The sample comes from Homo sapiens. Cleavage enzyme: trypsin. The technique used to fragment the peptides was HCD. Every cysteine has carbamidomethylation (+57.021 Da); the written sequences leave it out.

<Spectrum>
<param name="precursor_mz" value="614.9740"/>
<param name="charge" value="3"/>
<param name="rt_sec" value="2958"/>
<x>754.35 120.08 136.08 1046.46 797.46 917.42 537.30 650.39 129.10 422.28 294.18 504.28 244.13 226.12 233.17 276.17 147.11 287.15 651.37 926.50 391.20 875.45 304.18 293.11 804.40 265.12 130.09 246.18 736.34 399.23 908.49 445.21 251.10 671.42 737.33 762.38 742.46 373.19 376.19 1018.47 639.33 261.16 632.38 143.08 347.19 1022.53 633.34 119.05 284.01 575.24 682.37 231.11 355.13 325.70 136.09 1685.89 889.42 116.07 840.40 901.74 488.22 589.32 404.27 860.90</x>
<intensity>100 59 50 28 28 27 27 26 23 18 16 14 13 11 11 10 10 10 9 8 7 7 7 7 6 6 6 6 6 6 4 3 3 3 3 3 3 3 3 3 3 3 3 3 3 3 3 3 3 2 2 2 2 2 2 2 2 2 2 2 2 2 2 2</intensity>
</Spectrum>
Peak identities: 147.11 y1, 294.18 y2, 422.28 y3, 537.30 y4, 650.39 y5, 325.70 y5 2+, 797.46 y6, 399.23 y6 2+, 926.50 y7, 304.18 b2, 639.33 b5, 754.35 b6, 917.42 b7, 1046.46 b8, 129.10 y1-H2O, 130.09 y1-NH3, 276.17 y2-H2O, 404.27 y3-H2O, 632.38 y5-H2O, 908.49 y7-H2O, 287.15 b2-NH3, 736.34 b6-H2O, 737.33 b6-NH3, 840.40 b13-NH3 2+, 889.42 a7, 1018.47 a8, 233.17 internal-FL-CO, 244.13 internal-DK, 261.16 internal-FL, 265.12 internal-YE-CO, 293.11 internal-YE, 376.19 internal-FLD, 391.20 internal-DKF, 504.28 internal-FLDK, 120.08 imm(F), 136.08 imm(Y)
Top hit: FRFSTDYEFLDKFK (prob. 0.99)
Molecular formula: C89H123N19O24
Precursor mass error: +0.7 ppm
Explained intensity: 85%
Protein's organism: Homo sapiens
Precursor neutral mass: 1841.900 Da